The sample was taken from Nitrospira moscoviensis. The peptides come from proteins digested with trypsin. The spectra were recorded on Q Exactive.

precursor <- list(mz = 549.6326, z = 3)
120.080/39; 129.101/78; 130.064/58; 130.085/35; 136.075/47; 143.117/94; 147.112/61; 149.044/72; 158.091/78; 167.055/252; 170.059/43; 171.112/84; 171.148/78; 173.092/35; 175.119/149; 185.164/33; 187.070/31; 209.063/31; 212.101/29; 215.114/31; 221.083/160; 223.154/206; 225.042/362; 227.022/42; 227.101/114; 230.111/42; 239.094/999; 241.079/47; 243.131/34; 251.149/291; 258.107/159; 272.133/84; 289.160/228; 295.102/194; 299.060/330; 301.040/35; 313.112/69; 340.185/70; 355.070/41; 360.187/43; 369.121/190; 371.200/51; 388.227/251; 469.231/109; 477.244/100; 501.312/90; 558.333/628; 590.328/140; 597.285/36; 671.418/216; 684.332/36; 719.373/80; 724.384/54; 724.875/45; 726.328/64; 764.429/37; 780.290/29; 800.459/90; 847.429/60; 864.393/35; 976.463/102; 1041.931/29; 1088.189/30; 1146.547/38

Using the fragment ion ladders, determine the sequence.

The uncharged mass of the precursor at m/z 549.6326 (3+) is 1645.876 Da.

Stepping through the y ions from the C-terminus, beginning from water plus a proton (19.018):
y1 175.119: +156.101 = R
y ion 289.160: +114.041 = maybe N, or G + G
y ion 388.227: +99.067 = V
y ion 501.312: +113.085 = L/I
y ion 558.333: +57.021 = G
y ion 671.418: +113.085 = L/I
y ion 800.459: +129.041 = E
Final y -> MH+: 846.42 = a gap, not read here

From a start of one proton (1.007), the b ions read from the N-terminal end:
b2 251.149: +250.142 = perhaps H + L/I (order unknown)
b4 477.244: +226.095 = perhaps E + P (order unknown)
b5 590.328: +113.084 = L/I
b6 719.373: +129.045 = E
b7 847.429: +128.056 = Q
b8 976.463: +129.034 = E

These steps get as far as [gap 250.142][gap 226.095]LEQELGLV[gap 114.041]R, leaving the gaps open. L is written for L/I.

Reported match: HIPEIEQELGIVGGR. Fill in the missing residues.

HI weighs 250.143, for the gap of 250.142.
PE weighs 226.095, for the gap of 226.095.
GG weighs 114.043, for the gap of 114.041.
Whole peptide: calculated 1645.879 Da, measured 1645.876.

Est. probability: 99%
Explained peaks:
mz,ion
158.091,y1-NH3+
175.119,y1+
215.114,y2-NH3+
223.154,a2+
251.149,b2+
272.133,y3-NH3+
289.160,y3+
340.185,IPE internal
360.187,b6++
371.200,y4-NH3+
388.227,y4+
469.231,PEIE internal
477.244,b4+
501.312,y5+
558.333,y6+
590.328,b5+
597.285,PEIEQ internal
671.418,y7+
719.373,b6+
726.328,PEIEQE internal
800.459,y8+
847.429,b7+
976.463,b8+